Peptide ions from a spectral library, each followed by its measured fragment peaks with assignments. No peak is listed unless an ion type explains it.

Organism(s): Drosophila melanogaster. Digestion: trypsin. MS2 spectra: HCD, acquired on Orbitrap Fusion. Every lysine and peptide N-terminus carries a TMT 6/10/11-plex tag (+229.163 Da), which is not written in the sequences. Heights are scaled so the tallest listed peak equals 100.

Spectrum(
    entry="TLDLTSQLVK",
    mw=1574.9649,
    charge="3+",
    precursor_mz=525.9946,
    ions=[(216.098, 12.9, "int SQ"), (230.170, 12.2, "intact tag"), (331.218, 6.2, "b1"), (376.275, 74.0, "y1"), (378.228, 7.5, "y8+++"), (444.302, 9.2, "b2"), (475.344, 100.0, "y2"), (558.326, 2.2, "y8-NH3++"), (559.329, 98.1, "b3"), (588.429, 41.8, "y3"), (644.419, 3.8, "a4"), (672.414, 52.1, "b4"), (699.461, 9.6, "y4-NH3"), (716.488, 6.2, "y4"), (745.467, 3.8, "a5"), (755.451, 14.0, "b5-H2O"), (773.462, 22.7, "b5"), (803.520, 5.2, "y5"), (842.483, 10.8, "b6-H2O"), (860.494, 7.6, "b6"), (960.558, 3.4, "a7"), (970.542, 5.4, "b7-H2O"), (988.553, 10.7, "b7")]
)
Confidence in the match: 99%

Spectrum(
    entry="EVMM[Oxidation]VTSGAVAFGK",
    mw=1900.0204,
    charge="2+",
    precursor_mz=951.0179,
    ions=[(230.170, 100.0, "intact tag"), (331.217, 14.9, "a1"), (359.212, 50.7, "b1"), (376.275, 32.1, "y1"), (430.285, 23.6, "a2"), (433.296, 32.3, "y2"), (458.280, 36.0, "b2"), (580.364, 29.9, "y3"), (589.320, 23.6, "b3"), (651.401, 27.0, "y4"), (672.357, 28.1, "b4-CH4SO"), (736.354, 13.2, "b4"), (750.469, 17.5, "y5"), (771.425, 17.3, "b5-CH4SO"), (821.506, 6.7, "y6"), (872.474, 9.5, "b6-CH4SO"), (878.528, 17.1, "y7"), (919.017, 54.4, "prec-CH4SO++"), (965.558, 22.5, "y8"), (1016.525, 7.1, "b8-CH4SO"), (1066.606, 22.9, "y9"), (1087.561, 18.7, "b9-CH4SO"), (1165.674, 9.9, "y10"), (1186.632, 10.3, "b10-CH4SO"), (1248.713, 7.8, "y11-CH4SO"), (1257.671, 6.9, "b11-CH4SO"), (1379.752, 8.3, "y12-CH4SO")]
)
Confidence in the match: 99%

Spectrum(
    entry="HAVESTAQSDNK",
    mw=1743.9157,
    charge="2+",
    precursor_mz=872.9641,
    ions=[(230.170, 100.0, "intact tag"), (339.233, 21.2, "a1"), (367.228, 45.1, "b1"), (376.275, 15.2, "y1"), (410.270, 6.6, "a2"), (438.265, 45.4, "b2"), (473.290, 2.9, "y2-NH3"), (490.317, 50.3, "y2"), (509.338, 6.2, "a3"), (537.333, 29.3, "b3"), (605.343, 8.2, "y3"), (638.383, 2.7, "a4"), (666.376, 25.7, "b4"), (692.376, 15.9, "y4"), (735.397, 2.6, "b5-H2O"), (753.406, 5.5, "b5"), (820.435, 8.2, "y5"), (836.443, 4.0, "b6-H2O"), (854.456, 8.9, "b6"), (891.470, 12.1, "y6"), (925.490, 6.1, "b7"), (992.520, 10.6, "y7"), (1053.549, 4.7, "b8"), (1079.550, 19.8, "y8"), (1190.576, 2.4, "y9-H2O"), (1208.592, 14.7, "y9"), (1255.610, 9.6, "b10"), (1307.660, 11.6, "y10"), (1378.696, 16.6, "y11")]
)
Confidence in the match: 99%

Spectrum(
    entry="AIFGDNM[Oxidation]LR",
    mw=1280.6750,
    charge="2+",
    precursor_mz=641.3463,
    ions=[(158.092, 6.5, "y1-NH3"), (175.119, 30.1, "y1"), (230.170, 100.0, "intact tag"), (273.212, 17.1, "a1"), (301.206, 21.7, "b1"), (386.295, 7.3, "a2"), (414.290, 19.7, "b2"), (485.282, 24.9, "y4-CH4SO"), (561.357, 8.5, "b3"), (609.344, 92.7, "prec-CH4SO++"), (733.406, 28.1, "b5"), (804.399, 8.6, "y7-CH4SO"), (819.455, 7.0, "a6"), (847.449, 15.7, "b6"), (917.483, 8.2, "y8-CH4SO"), (930.487, 6.7, "b7-CH4SO")]
)
Confidence in the match: 99%